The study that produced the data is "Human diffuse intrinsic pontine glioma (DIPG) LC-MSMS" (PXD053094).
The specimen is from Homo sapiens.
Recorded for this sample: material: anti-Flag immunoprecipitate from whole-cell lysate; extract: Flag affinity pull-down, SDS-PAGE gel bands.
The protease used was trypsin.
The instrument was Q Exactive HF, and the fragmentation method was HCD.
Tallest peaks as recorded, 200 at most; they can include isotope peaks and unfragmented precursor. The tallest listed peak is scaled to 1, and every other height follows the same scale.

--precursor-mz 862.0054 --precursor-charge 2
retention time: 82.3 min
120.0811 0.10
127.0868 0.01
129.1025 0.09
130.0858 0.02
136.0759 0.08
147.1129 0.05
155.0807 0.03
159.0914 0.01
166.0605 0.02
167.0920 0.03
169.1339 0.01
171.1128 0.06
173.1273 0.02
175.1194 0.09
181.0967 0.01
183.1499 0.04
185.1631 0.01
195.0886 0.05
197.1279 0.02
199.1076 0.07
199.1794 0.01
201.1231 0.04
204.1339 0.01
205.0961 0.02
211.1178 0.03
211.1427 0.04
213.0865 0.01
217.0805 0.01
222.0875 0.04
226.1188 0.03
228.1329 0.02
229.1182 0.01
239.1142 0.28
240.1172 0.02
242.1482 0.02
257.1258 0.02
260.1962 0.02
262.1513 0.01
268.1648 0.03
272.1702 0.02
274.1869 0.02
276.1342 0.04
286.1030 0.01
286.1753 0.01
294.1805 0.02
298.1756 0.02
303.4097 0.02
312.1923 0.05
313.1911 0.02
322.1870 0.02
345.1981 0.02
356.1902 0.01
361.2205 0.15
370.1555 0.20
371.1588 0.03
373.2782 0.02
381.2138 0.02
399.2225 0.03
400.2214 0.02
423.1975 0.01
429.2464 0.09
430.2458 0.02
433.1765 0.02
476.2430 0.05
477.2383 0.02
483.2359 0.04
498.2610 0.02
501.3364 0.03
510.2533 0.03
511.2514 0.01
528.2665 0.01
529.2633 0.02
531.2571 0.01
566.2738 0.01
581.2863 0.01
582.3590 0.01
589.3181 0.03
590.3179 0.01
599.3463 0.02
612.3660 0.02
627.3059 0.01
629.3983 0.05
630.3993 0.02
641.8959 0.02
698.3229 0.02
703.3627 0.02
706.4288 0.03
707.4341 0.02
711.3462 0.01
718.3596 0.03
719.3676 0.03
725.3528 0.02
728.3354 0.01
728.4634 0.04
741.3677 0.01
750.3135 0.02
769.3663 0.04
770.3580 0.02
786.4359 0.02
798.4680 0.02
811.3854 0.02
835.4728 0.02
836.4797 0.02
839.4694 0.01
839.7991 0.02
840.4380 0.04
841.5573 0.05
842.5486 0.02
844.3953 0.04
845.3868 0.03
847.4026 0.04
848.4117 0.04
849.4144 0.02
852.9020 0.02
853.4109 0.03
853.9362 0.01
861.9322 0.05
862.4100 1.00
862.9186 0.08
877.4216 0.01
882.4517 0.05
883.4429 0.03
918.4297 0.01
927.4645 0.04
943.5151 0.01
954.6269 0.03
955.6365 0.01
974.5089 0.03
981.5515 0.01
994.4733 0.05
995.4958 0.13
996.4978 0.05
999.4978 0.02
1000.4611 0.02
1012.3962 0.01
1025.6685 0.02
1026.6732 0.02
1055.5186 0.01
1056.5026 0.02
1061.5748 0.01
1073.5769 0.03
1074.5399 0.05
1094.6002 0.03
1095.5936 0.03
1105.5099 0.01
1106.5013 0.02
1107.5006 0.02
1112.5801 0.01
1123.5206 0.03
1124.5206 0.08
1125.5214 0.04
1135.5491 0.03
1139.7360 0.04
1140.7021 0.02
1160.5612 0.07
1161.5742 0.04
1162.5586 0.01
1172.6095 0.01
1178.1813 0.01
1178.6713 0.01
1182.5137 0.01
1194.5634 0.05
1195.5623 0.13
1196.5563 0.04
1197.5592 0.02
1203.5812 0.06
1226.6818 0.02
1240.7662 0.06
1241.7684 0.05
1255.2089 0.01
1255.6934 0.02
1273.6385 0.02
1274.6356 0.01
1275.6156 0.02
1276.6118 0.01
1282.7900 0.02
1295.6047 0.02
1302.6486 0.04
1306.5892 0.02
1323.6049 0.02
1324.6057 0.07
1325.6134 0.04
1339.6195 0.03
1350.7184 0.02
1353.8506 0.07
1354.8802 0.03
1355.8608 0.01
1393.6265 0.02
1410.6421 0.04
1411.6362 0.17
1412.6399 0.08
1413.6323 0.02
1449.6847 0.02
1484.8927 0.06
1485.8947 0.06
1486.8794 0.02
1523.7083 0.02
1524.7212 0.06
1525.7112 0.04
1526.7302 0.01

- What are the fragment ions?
  147.1129: y1; 260.1962: y2; 373.2782: y3; 501.3364: y4; 629.3983: y5; 728.4634: y6; 841.5573: y7; 954.6269: y8; 1025.6685: y9; 1240.7662: y11; 1353.8506: y12; 1484.8927: y13; 239.1142: b2; 370.1555: b3; 483.2359: b4; 698.3229: b6; 769.3663: b7; 882.4517: b8; 498.2610: b9^2+; 1094.6002: b10; 1350.7184: b12; 129.1025: y1-H2O; 130.0858: y1-NH3; 612.3660: y5-NH3; 566.2738: b5-H2O; 211.1178: a2; 741.3677: a7; 356.1902: int. VQQ; 400.2214: int. LTNA; 240.1172: b2 13C; 371.1588: b3 13C; 630.3993: y5 13C; 955.6365: y8 13C; 1026.6732: y9 13C; 1241.7684: y11 13C; 1485.8947: y13 13C

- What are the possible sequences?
  * THMLTNAILVQQIIK, 99%

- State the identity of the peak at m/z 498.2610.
  It is b9^2+ at m/z 498.2610: the first 9 residues (THMLTNAIL), charge 2+.

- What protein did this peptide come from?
  Testis-expressed protein 10 (TEX10, Q9NXF1), residues 875 to 889.

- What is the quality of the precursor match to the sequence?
  That is an error of +5.8 ppm, since the calculated m/z is 862.0004.

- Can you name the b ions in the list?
  b2, b3, b4, b6, b7, b8, b9, b10 and b12.